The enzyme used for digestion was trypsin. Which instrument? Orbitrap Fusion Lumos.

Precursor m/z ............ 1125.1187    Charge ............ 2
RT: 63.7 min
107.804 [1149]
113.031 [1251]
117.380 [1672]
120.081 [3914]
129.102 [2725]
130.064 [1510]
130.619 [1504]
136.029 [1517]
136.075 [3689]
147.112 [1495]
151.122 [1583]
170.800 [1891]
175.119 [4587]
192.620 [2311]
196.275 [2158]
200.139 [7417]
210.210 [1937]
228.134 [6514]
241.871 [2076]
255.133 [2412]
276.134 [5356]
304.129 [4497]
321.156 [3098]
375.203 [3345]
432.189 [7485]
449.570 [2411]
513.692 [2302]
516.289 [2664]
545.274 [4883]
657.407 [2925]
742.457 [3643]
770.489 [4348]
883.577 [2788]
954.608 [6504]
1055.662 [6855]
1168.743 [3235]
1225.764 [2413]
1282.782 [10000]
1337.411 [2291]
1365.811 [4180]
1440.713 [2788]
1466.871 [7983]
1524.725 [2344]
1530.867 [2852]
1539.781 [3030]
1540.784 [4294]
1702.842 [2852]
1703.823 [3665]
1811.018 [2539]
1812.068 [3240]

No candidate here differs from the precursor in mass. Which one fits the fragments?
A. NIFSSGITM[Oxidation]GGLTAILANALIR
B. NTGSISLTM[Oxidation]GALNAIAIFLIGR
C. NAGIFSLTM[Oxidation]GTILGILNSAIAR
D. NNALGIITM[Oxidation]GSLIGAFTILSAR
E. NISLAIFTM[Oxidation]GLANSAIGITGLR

Answer: A

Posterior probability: 0.99
Fragment assignments: 120.081 immonium F; 175.119 y1; 200.139 a2; 228.134 b2; 375.203 b3; 657.407 y6; 770.489 y7; 883.577 y8; 954.608 y9; 1055.662 y10; 1168.743 y11; 1225.764 y12; 1282.782 y13; 1466.871 y15-CH4SO; 1530.867 y15